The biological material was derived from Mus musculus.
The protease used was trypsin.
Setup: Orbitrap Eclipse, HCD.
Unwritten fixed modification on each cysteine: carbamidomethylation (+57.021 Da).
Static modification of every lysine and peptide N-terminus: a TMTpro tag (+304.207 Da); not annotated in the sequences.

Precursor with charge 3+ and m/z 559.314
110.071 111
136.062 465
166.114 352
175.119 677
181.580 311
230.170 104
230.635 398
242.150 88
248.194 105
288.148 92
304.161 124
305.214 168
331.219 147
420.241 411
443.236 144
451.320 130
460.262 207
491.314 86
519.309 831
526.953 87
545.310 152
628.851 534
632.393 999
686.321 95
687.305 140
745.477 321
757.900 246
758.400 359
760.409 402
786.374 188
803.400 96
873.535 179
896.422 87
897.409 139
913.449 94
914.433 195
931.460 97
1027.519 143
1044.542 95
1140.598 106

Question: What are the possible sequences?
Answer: DVLLQVEDERR
Match confidence: 99%

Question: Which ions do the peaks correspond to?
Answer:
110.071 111 ?
136.062 465 ?
166.114 352 y2^2
175.119 677 y1
181.580 311 ?
230.170 104 ?
230.635 398 y3^2
242.150 88 internal-LQ
248.194 105 ?
288.148 92 y4^2
304.161 124 ?
305.214 168 whole tag
331.219 147 y2
420.241 411 b1
443.236 144 y3-17
451.320 130 ?
460.262 207 y3
491.314 86 a2
519.309 831 b2
526.953 87 ?
545.310 152 ?
628.851 534 y10^2
632.393 999 b3
686.321 95 y5-18
687.305 140 y5-17
745.477 321 b4
757.900 246 ?
758.400 359 ?
760.409 402 ?
786.374 188 y6-17
803.400 96 y6
873.535 179 b5
896.422 87 ?
897.409 139 ?
913.449 94 y7-18
914.433 195 y7-17
931.460 97 y7
1027.519 143 y8-17
1044.542 95 y8
1140.598 106 y9-17